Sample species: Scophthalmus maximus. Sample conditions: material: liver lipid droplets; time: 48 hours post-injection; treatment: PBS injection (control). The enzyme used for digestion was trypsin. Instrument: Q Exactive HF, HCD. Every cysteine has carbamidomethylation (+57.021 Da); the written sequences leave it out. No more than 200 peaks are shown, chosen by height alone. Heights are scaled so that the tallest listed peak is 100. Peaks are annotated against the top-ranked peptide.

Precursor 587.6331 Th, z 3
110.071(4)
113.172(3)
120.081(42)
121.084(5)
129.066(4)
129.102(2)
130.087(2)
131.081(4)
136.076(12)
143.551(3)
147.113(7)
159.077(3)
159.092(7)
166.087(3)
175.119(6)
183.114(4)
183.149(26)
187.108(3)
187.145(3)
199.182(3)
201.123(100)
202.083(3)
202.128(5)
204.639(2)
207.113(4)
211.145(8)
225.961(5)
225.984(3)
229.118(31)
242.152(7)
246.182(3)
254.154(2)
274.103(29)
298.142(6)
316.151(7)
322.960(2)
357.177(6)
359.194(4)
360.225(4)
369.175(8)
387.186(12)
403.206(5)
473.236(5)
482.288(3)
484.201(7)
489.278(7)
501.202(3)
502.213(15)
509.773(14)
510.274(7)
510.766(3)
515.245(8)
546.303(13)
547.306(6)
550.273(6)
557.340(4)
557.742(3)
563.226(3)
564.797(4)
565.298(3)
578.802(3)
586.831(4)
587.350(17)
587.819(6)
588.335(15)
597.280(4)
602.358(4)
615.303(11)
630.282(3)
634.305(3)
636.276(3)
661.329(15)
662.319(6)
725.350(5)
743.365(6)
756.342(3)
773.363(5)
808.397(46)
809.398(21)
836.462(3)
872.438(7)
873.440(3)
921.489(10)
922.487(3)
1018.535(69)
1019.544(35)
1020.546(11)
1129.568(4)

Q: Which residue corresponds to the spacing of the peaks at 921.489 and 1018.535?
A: The spacing comes out at 97.046. That corresponds to proline (P), residue mass 97.053.

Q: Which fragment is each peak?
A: 120.081 is imm(F); 121.084 is imm(F) 13C; 129.102 is y1-H2O; 130.087 is y1-NH3; 131.081 is int. SA-CO; 147.113 is y1; 159.077 is int. SA; 159.092 is imm(W); 183.149 is int. PI-CO; 201.123 is a2; 202.128 is a2 13C; 211.145 is int. PI; 229.118 is b2; 242.152 is int. LQ; 246.182 is y2; 274.103 is int. SAD; 298.142 is b3-H2O; 316.151 is b3; 357.177 is int. DLQ; 359.194 is a4; 360.225 is y3; 369.175 is b4-H2O; 387.186 is b4; 484.201 is b5-H2O; 502.213 is b5; 509.773 is y8^2; 510.274 is y8^2 13C; 546.303 is y4; 547.306 is y4 13C; 563.226 is int. FDWN; 564.797 is y9-H2O^2; 565.298 is y9-H2O^2 13C; 597.280 is b6-H2O; 615.303 is b6; 661.329 is y5; 725.350 is b7-H2O; 743.365 is b7; 773.363 is int. PIFDWN; 808.397 is y6; 809.398 is y6 13C; 921.489 is y7; 922.487 is y7 13C; 1018.535 is y8; 1019.544 is y8 13C; 1020.546 is y8 13C2; 1129.568 is y9-NH3

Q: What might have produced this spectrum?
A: DLSADLQPIFDWNVK (prob. 99%)